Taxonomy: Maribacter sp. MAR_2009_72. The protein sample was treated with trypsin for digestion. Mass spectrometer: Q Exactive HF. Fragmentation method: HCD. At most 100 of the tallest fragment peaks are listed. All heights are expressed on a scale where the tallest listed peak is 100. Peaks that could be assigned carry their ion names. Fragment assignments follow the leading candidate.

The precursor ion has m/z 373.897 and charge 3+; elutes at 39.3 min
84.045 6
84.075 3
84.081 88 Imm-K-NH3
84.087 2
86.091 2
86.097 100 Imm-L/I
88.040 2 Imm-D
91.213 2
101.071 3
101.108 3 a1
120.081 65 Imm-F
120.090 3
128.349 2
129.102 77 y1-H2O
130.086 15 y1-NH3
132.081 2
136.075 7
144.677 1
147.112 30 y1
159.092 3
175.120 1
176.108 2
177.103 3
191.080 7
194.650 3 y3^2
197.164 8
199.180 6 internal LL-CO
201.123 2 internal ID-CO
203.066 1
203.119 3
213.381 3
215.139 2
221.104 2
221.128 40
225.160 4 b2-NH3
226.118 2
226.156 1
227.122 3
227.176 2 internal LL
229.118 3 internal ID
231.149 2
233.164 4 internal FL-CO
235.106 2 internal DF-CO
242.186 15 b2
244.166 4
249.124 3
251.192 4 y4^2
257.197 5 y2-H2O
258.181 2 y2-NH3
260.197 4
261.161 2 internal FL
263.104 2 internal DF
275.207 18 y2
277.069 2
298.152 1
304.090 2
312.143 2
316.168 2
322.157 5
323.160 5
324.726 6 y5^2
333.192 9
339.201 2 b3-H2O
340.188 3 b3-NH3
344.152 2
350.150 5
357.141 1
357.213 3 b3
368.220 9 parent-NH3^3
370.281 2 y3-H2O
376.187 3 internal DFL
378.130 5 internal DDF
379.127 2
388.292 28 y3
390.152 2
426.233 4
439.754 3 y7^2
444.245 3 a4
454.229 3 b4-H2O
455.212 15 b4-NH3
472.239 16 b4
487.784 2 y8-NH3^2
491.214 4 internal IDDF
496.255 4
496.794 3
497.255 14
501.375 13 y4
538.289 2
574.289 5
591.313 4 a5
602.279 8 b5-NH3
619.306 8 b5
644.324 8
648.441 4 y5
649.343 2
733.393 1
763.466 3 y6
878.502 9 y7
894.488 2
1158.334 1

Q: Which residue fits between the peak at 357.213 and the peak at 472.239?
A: The two peaks differ by 115.026; this matches aspartate (D), residue mass 115.027.

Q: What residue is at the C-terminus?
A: That is lysine (K).

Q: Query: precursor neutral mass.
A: 1118.669 Da, i.e. (m/z − 1.00728) × 3.

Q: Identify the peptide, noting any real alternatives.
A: KIDDFLLKK - 0.99

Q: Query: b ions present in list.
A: b2, b3, b4 and b5.

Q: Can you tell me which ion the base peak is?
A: The peak at m/z 86.097 is Imm-L/I: the immonium ion of leucine or isoleucine.

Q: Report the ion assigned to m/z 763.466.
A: The signal at m/z 763.466 is annotated y6: the last 6 residues (DFLLKK), charge 1+.